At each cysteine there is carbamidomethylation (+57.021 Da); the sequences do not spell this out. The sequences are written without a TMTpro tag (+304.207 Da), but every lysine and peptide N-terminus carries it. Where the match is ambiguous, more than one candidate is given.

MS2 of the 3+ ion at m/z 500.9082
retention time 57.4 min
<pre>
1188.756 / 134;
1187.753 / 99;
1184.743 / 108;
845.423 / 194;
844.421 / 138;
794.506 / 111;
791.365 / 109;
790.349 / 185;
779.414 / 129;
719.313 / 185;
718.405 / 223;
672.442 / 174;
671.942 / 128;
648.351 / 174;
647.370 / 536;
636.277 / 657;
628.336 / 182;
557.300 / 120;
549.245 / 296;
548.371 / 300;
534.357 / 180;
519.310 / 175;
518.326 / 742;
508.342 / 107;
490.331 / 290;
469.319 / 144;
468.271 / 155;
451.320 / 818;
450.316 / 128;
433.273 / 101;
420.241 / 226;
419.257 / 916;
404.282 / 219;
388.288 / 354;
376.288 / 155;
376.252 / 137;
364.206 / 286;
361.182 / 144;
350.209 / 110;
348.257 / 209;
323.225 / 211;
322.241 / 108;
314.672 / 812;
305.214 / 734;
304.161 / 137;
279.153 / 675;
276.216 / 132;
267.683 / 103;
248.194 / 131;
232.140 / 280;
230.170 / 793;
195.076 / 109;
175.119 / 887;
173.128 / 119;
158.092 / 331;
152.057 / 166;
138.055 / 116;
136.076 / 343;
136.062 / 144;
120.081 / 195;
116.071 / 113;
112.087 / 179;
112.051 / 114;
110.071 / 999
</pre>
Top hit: NVEAM[Oxidation]SGMEGR
Certainty: 99%
Mods: oxidation on M5; Formula: C53[13C]7H102N16[15N]2O22S2; Monoisotopic mass: 1499.7033 Da; Precursor mass error: -0.4 ppm; Backbone bonds with an ion: 9 of 10; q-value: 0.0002; Protein match: Troponin I, slow skeletal muscle (TNNI1, P19237); Position in protein: 164-174; Species: Homo sapiens; Residues whose order the peaks leave open: G7-M8
Marked peaks:
<pre>
1188.756 / 134 = ?;
1187.753 / 99 = ?;
1184.743 / 108 = ?;
845.423 / 194 = ?;
844.421 / 138 = ?;
794.506 / 111 = ?;
791.365 / 109 = ?;
790.349 / 185 = y8-CH4SO;
779.414 / 129 = ?;
719.313 / 185 = y7-CH4SO;
718.405 / 223 = b4;
672.442 / 174 = ?;
671.942 / 128 = ?;
648.351 / 174 = ?;
647.370 / 536 = b3;
636.277 / 657 = y6;
628.336 / 182 = ?;
557.300 / 120 = ?;
549.245 / 296 = y5;
548.371 / 300 = ?;
534.357 / 180 = ?;
519.310 / 175 = ?;
518.326 / 742 = b2;
508.342 / 107 = ?;
490.331 / 290 = a2;
469.319 / 144 = ?;
468.271 / 155 = ?;
451.320 / 818 = ?;
450.316 / 128 = ?;
433.273 / 101 = ?;
420.241 / 226 = ?;
419.257 / 916 = b1;
404.282 / 219 = ?;
388.288 / 354 = ?;
376.288 / 155 = ?;
376.252 / 137 = ?;
364.206 / 286 = ?;
361.182 / 144 = y3;
350.209 / 110 = ?;
348.257 / 209 = ?;
323.225 / 211 = ?;
322.241 / 108 = ?;
314.672 / 812 = ?;
305.214 / 734 = whole tag;
304.161 / 137 = ?;
279.153 / 675 = ?;
276.216 / 132 = ?;
267.683 / 103 = ?;
248.194 / 131 = ?;
232.140 / 280 = y2;
230.170 / 793 = ?;
195.076 / 109 = ?;
175.119 / 887 = y1;
173.128 / 119 = ?;
158.092 / 331 = y1-NH3;
152.057 / 166 = ?;
138.055 / 116 = ?;
136.076 / 343 = ?;
136.062 / 144 = ?;
120.081 / 195 = ?;
116.071 / 113 = ?;
112.087 / 179 = Imm-R-NH3;
112.051 / 114 = ?;
110.071 / 999 = ?
</pre>

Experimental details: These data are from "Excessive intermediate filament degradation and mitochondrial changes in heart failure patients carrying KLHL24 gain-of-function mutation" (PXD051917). The sample was sourced from Homo sapiens. Protein cleavage by trypsin. Run on Orbitrap Exploris 480, fragmented with HCD.